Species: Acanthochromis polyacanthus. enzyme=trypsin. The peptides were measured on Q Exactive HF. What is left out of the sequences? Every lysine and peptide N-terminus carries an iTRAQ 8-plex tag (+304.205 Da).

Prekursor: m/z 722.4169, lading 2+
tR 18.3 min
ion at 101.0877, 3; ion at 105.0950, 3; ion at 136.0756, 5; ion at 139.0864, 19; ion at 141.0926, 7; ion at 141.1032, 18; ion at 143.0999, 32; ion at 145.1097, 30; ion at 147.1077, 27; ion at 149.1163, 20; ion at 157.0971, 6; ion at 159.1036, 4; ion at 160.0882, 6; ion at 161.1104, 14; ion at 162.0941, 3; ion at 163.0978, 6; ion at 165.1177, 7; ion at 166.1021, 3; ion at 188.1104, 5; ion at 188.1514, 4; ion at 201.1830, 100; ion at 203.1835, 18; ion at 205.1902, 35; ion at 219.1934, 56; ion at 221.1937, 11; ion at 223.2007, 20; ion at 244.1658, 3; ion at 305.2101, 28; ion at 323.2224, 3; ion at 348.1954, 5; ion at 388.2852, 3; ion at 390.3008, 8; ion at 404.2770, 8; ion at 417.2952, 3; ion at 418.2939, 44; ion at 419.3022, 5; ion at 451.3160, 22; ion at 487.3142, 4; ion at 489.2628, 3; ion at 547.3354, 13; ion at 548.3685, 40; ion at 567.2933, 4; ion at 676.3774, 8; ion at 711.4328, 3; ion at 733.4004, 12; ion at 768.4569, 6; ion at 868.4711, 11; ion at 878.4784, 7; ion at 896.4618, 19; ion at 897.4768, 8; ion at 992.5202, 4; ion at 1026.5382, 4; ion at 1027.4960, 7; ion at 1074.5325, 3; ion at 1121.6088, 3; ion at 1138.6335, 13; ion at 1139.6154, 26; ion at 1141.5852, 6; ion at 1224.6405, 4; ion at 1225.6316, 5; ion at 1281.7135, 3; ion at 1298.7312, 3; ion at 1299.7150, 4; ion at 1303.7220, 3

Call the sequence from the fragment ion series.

The precursor ion (m/z 722.4169, charge 2+) has a neutral mass of 1442.819 Da.

Take water plus a proton (19.018) as the start and read the y series from the C-terminus:
y1 451.3160: +432.2982 = K(+304.21)
y2 548.3685: +97.0525 = P
y3 711.4328: +163.0643 = Y
y4 768.4569: +57.0241 = G
y6 1026.5382: +258.0813 = perhaps E + E
The gap from the last y ion to the whole peptide (MH+) is 417.29, which corresponds to L/I with the terminal +304.21

Beginning at a proton (1.007), read the b ions from the N-terminus:
b1 418.2939: +417.2866 = L/I with the terminal +304.21
b2 547.3354: +129.0415 = E
b3 676.3774: +129.0420 = E
b4 733.4004: +57.0230 = G
b5 896.4618: +163.0614 = Y
MH+ minus water minus the last b ion: 529.35 = a gap, perhaps K(+304.21) + P

Matched peptide: LEEGYPK. Calculated mass: 1442.823 Da. These steps cannot tell L from I.

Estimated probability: 0.99
Peak assignments: 418.2939 (b1), 548.3685 (y2), 305.2101 (tag ion), 451.3160 (y1), 896.4618 (b5), 547.3354 (b2), 733.4004 (b4), 868.4711 (a5), 676.3774 (b3), 390.3008 (a1), 768.4569 (y4), 136.0756 (immonium Y), 1026.5382 (y6), 711.4328 (y3)